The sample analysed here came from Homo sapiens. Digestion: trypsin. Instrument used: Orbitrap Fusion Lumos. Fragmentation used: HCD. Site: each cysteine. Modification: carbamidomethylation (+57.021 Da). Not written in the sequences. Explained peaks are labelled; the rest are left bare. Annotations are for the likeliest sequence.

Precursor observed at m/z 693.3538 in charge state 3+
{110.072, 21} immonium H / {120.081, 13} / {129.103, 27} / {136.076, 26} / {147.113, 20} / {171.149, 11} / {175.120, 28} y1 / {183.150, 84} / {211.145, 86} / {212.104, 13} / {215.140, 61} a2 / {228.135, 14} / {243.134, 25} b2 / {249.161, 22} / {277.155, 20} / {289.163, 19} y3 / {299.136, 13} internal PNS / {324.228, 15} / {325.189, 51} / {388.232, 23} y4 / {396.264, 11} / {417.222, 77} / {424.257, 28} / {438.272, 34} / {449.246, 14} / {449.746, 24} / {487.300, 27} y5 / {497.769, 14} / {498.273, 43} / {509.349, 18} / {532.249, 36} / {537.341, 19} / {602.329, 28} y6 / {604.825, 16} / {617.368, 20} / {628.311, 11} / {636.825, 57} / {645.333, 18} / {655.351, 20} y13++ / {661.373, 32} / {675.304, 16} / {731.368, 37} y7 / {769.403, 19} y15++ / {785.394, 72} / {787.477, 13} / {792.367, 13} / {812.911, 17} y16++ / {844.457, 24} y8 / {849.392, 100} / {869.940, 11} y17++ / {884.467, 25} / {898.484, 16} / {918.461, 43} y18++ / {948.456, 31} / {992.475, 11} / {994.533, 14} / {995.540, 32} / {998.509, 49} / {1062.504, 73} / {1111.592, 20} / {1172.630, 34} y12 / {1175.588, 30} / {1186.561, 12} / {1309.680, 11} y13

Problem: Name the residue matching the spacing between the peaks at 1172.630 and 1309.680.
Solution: The difference is 137.050, which corresponds to histidine (H), residue mass 137.059.

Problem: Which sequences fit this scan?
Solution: LEPNSPMHGGTLLEDVVGGR
Match confidence: firm

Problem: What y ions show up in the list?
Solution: y1, y3, y4, y5, y6, y7, y8, y12, y13, y15, y16, y17 and y18.